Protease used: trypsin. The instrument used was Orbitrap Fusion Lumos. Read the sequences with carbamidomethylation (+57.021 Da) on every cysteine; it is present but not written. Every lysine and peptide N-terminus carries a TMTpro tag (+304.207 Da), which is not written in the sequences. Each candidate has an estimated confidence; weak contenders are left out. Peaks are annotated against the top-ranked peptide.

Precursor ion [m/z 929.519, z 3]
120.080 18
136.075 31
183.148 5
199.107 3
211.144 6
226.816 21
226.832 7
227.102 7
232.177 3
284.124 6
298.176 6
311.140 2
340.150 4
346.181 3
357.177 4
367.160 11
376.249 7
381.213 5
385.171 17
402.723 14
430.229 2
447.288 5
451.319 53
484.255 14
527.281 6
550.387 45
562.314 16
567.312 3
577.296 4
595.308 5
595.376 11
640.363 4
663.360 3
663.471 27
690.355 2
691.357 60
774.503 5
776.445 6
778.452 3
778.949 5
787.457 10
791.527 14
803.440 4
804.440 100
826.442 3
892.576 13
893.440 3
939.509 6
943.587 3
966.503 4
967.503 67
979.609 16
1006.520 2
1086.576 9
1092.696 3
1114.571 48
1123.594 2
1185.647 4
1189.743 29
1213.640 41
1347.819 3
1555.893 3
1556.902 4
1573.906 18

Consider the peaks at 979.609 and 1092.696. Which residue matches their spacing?
gap=113.087; residue=leucine or isoleucine (L/I); residue mass=113.084

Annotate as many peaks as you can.
y1 +K at 451.32, y2 +V at 550.39, y3 +L at 663.47, y4 +Q at 791.53, y5 +T at 892.58, y6 +S at 979.61, y7 +L at 1092.70, y8 +P at 1189.74, y8 2+ at 595.38, y10 +GT at 1347.82, y12 +PE at 1573.91, y12 2+ at 787.46, b1 +A at 376.25, b2 +A at 447.29, b3 +D at 562.31, b4 +E at 691.36, b5 +I at 804.44, b6 +Y at 967.50, b7 +F at 1114.57, b8 +V at 1213.64, y4-NH3 at 774.50, y12-H2O at 1555.89, y12-H2O 2+ at 778.45, y12-NH3 2+ at 778.95, a4 at 663.36, a5 at 776.45, a6 at 939.51, a7 at 1086.58, a8 at 1185.65, PL-CO internal at 183.15, TP internal at 199.11, PL internal at 211.14, PE internal at 227.10, PEG internal at 284.12, PLS internal at 298.18, YF internal at 311.14, PEGT internal at 385.17, LSTQ internal at 430.23, PLSTQ internal at 527.28, PEGTPL internal at 595.31, PLSTQL internal at 640.36, imm F at 120.08, imm Y at 136.08, y12-H2O isotope at 1556.90

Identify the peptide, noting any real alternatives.
AADEIYFVPEGTPLSTQLVK, firm

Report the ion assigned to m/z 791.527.
At m/z 791.527: y4, corresponding to the last 4 residues (QLVK), charge 1+.

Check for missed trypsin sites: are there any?
None were missed.

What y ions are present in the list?
y1, y2, y3, y4, y5, y6, y7, y8, y10 and y12.

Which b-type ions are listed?
b1, b2, b3, b4, b5, b6, b7 and b8.